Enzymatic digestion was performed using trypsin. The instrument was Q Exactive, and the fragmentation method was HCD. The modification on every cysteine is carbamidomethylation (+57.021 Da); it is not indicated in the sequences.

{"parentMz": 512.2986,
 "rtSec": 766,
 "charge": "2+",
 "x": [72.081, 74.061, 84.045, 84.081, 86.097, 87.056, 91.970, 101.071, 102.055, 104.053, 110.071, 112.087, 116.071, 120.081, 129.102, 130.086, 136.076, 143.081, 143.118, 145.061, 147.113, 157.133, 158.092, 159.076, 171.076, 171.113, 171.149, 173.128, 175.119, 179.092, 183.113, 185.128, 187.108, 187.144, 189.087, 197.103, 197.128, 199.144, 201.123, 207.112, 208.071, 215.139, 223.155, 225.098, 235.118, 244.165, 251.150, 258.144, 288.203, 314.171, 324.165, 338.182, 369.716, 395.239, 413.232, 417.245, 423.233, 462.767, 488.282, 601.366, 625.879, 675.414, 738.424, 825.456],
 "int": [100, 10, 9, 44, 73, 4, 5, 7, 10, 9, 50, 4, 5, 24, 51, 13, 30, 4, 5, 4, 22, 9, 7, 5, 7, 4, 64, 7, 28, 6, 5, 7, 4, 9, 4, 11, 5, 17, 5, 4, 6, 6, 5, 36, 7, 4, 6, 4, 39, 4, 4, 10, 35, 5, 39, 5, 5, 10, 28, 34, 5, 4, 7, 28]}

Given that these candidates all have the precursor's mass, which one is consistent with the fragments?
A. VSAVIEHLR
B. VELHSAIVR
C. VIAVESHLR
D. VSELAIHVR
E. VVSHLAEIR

Answer: E
Matching the b and y ions to the spectrum gives 5 for A, 2 for B, 3 for C, 3 for D and 12 for E.

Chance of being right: 0.90
What each peak is: V immonium = 72.081; E-H2O immonium = 84.045; L/I immonium = 86.097; E immonium = 102.055; H immonium = 110.071; R-NH3 immonium = 112.087; int LA-CO = 157.133; y1-NH3 = 158.092; a2 = 171.149; y1 = 175.119; int LA = 185.128; int VS = 187.108; int SH-CO = 197.103; b2 = 199.144; int HL-CO = 223.155; int SH = 225.098; int HL = 251.150; y2 = 288.203; int LAE = 314.171; int VSH = 324.165; int SHL = 338.182; y6^2 = 369.716; a4 = 395.239; y7^2 = 413.232; y3 = 417.245; b4 = 423.233; y8^2 = 462.767; y4 = 488.282; y5 = 601.366; y6 = 738.424; y7 = 825.456